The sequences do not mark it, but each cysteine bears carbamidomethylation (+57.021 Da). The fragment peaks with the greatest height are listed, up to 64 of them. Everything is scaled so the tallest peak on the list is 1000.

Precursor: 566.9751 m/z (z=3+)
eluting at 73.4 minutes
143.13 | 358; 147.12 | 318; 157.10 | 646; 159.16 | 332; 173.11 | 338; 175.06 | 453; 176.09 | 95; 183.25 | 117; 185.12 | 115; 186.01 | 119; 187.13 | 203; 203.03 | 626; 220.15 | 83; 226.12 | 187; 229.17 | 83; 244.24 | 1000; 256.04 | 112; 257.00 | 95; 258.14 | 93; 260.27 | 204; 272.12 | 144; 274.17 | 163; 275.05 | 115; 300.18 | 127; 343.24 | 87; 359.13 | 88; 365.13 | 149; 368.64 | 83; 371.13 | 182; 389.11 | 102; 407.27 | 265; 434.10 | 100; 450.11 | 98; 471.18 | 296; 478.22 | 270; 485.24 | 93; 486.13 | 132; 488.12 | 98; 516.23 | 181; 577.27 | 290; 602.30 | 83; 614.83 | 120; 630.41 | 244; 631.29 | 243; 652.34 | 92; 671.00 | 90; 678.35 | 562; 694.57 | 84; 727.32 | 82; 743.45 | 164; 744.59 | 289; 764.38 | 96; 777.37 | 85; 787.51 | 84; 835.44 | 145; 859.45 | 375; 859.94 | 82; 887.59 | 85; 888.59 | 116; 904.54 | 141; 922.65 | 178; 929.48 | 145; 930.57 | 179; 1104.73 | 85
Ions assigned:
147.12 y1
244.24 y2
407.27 y3
478.22 y4
577.27 y5
678.35 y6
614.83 y12 2+
471.18 b4
764.38 b7
835.44 b8
226.12 y2-H2O
602.30 b12-H2O 2+
143.13 a2
777.37 y7 or b15 2+
Putative peptide: GIYHPPVASVTVAYPK (confidence 0.99)
Chemical formula: C81H123N19O21
Theoretical neutral mass: 1697.9141 Da
Precursor error: -6.2 ppm
Bond coverage: 9 of 15
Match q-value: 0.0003
Species: Prymnesium parvum
Order not fixed by the main ion series: G1-H4, P5-V7, S9-V10

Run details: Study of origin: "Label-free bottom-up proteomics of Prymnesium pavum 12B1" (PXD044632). Species of origin: Prymnesium parvum. Conditions of this sample: strain: 12B1; material: lyophilized cell pellet; extract: tryptic peptides (urea/SDS lysate). The protease here was trypsin. The peptide ions were fragmented by HCD; the mass spectrometer was Orbitrap Fusion. Fragment m/z values are accurate only to about 0.5.